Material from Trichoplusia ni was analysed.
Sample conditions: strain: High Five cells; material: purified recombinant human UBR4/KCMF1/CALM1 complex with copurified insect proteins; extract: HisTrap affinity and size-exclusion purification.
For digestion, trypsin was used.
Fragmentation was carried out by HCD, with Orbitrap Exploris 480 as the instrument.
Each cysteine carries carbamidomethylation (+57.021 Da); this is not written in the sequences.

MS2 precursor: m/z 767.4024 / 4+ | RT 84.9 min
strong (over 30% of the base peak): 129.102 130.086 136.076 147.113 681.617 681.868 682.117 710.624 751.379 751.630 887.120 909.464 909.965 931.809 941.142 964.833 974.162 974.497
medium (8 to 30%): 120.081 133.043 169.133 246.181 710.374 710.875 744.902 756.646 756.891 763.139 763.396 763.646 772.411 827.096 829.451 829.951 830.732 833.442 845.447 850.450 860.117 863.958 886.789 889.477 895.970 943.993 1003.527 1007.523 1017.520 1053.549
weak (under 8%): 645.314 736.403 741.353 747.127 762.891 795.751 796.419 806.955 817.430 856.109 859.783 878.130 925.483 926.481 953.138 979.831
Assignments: 147.113: y1+ +K, 246.181: y2+ +V, 925.483: y7+, 1053.549: y8+ +Q, 681.617: y22++++, 710.374: y23++++ +D, 889.477: b7+, 736.403: b12++, 829.451: b14++ +VS, 909.464: b15++ +C, 1007.523: b17++ +PV, 795.751: b20+++ +QSR, 833.442: b21+++ +I, 886.789: b22+++ +C, 941.142: b23+++ +Y, 974.162: b24+++ +V, 129.102: y1-H2O+, 130.086: y1-NH3+, 762.891: parent-H2O++++, 763.139: parent-NH3++++, 133.043: immonium C(cam), 136.076: immonium Y, 681.868: y22++++ 13C, 682.117: y22++++ 13C2, 710.624: y23++++ 13C, 710.875: y23++++ 13C2, 763.396: parent-NH3++++ 13C, 763.646: parent-NH3++++ 13C2, 829.951: b14++ 13C, 887.120: b22+++ 13C, 909.965: b15++ 13C, 926.481: y7+ 13C, 974.497: b24+++ 13C
Putative peptide: IDDIRLYPTIRDVSCPVQSRICYVK 90%
Mods: only the fixed ones; Formula: C134H220N38O40S2; Error: +0.5 ppm; Cleavages seen: 13 of 24; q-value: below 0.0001; Protein match: Probable splicing factor, arginine/serine-rich 7 (LOC113503821, A0A7E5WLV7); Position in protein: 39-63; Organism: Trichoplusia ni; Measured neutral mass: 3065.580 Da